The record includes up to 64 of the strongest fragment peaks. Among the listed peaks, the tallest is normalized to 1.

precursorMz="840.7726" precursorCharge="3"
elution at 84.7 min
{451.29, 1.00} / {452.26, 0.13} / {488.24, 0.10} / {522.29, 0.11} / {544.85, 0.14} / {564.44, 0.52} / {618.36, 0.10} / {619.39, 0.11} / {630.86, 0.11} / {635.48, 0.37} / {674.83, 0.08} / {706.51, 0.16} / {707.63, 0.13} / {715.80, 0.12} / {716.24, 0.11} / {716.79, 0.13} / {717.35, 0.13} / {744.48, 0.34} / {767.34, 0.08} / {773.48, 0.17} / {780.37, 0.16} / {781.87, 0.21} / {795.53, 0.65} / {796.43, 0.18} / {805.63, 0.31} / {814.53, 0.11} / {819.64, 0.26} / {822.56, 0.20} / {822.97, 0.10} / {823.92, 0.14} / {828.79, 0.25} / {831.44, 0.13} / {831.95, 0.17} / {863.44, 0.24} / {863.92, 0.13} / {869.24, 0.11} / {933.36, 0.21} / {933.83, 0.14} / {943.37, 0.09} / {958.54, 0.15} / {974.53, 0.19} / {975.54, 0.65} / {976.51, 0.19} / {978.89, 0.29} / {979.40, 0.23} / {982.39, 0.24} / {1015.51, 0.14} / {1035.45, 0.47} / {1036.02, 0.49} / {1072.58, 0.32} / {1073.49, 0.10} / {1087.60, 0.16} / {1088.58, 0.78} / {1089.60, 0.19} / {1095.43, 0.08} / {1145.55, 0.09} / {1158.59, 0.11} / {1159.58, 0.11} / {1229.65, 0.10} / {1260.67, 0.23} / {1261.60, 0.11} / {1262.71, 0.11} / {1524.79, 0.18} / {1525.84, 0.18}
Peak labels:
| m/z | ion |
|---|---|
| 451.29 | y1 |
| 452.26 | y1 13C |
| 564.44 | y2 |
| 619.39 | b3 |
| 630.86 | y9(2+) or b9(2+) |
| 635.48 | y3 |
| 674.83 | b10(2+) |
| 716.79 | y11(2+) |
| 744.48 | b12-H2O(2+) |
| 773.48 | y12(2+) |
| 781.87 | b13(2+) |
| 795.53 | y4 |
| 796.43 | y4 13C |
| 863.44 | b14(2+) |
| 943.37 | b15(2+) |
| 958.54 | y5 |
| 975.54 | b6 |
| 976.51 | b6 13C |
| 978.89 | b16(2+) |
| 1015.51 | y6 |
| 1035.45 | b17(2+) |
| 1072.58 | y7 |
| 1073.49 | y7 13C |
| 1088.58 | b7 |
| 1089.60 | b7 13C |
| 1145.55 | b8 |
| 1260.67 | y9 or b9 |
Sequence: [+304.2071]-AENWGIIGDSTGGYC[+57.0215]ALK[+304.2071] [99%]
Modifications: a TMTpro tag on the N-terminus, carbamidomethylation on C15 and a TMTpro tag on K18 | Chemical formula: C99[13C]14H176N24[15N]4O34S | Bond coverage: 12 of 17 | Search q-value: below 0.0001 | Organism: Streptomyces formicae | Precursor neutral mass: 2519.296 Da | Order not shown by the fragments: A1-N3, W4-I6, D9-S10

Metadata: Sample: Streptomyces formicae. Sample conditions: material: whole-cell biomass; medium: SFM agar; time: 5 days growth. The proteins underwent trypsin digestion. The spectra come from Orbitrap Eclipse, and fragmentation was by CID. Fragment tolerance: 0.5 m/z.